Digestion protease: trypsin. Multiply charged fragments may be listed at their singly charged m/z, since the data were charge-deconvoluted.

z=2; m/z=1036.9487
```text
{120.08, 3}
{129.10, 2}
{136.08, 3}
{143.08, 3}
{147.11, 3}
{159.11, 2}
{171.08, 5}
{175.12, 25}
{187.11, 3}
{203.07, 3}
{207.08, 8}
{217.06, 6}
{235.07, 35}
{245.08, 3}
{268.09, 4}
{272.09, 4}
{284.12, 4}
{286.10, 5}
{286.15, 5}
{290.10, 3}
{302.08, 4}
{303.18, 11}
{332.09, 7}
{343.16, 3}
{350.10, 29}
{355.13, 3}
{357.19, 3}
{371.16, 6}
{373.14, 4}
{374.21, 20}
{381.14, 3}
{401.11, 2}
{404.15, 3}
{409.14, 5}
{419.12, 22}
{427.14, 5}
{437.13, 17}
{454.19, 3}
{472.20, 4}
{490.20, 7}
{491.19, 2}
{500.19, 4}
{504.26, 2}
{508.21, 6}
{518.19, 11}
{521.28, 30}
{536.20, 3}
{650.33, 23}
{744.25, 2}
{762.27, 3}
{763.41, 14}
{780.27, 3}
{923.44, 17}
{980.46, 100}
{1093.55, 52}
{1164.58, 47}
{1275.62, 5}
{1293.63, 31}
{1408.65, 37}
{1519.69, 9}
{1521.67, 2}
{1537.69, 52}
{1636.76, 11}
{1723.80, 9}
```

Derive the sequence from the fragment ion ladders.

The precursor has m/z 1036.9487 and charge 2+, which gives a neutral mass of 2071.883 Da.

The y series is read from the C-terminus and starts from water plus a proton (19.018):
y1 175.12: +156.10 = R
y2 303.18: +128.06 = Q
y3 374.21: +71.03 = A
y4 521.28: +147.07 = F
y5 650.33: +129.05 = E
y6 763.41: +113.08 = L/I
y7 923.44: +160.03 = C(+57.02)
y8 980.46: +57.02 = G
y9 1093.55: +113.09 = L/I
y10 1164.58: +71.03 = A
y11 1293.63: +129.05 = E
y12 1408.65: +115.02 = D
y13 1537.69: +129.04 = E
y14 1636.76: +99.07 = V
y15 1723.80: +87.04 = S
Step from the final y ion to the whole peptide (MH+): 349.09 = an unassigned stretch

Series: b; read from: N-terminus; start: a proton (1.007):
b2 235.07: +234.06 = a gap that fits M(+15.99) + S (order open)
b3 350.10: +115.03 = D
b4 437.13: +87.03 = S
b5 536.20: +99.07 = V
b7 780.27: +244.07 = a gap that fits D + E, or M(+15.99) + P (order open)

What the steps support is [234.06 Da]DSVEDEALGC[+57.0215]LEFAQR; they leave the rest open. Any L could be I.

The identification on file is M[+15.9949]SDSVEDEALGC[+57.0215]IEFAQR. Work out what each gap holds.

234.06 Da is M[+15.9949]S, whose residues add up to 234.067.
The whole peptide comes to 2071.883 Da, against 2071.883 measured.

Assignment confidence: firm
Peak labels:
- 120.08: F immonium
- 159.11: SV-CO internal
- 171.08: b2-CH4SO
- 175.12: y1
- 187.11: SV internal
- 203.07: SD internal
- 207.08: a2
- 217.06: b2-H2O
- 235.07: b2
- 245.08: ED internal
- 272.09: SDS-H2O internal
- 286.10: b3-CH4SO
- 286.15: y2-NH3
- 290.10: SDS internal
- 303.18: y2
- 332.09: b3-H2O
- 350.10: b3
- 357.19: y3-NH3
- 373.14: b4-CH4SO
- 374.21: y3
- 409.14: a4
- 419.12: b4-H2O
- 437.13: b4
- 504.26: y4-NH3
- 508.21: a5
- 518.19: b5-H2O
- 521.28: y4
- 536.20: b5
- 650.33: y5
- 762.27: b7-H2O
- 763.41: y6
- 780.27: b7
- 923.44: y7
- 980.46: y8
- 1093.55: y9
- 1164.58: y10
- 1275.62: y11-H2O
- 1293.63: y11
- 1408.65: y12
- 1519.69: y13-H2O
- 1537.69: y13
- 1636.76: y14
- 1723.80: y15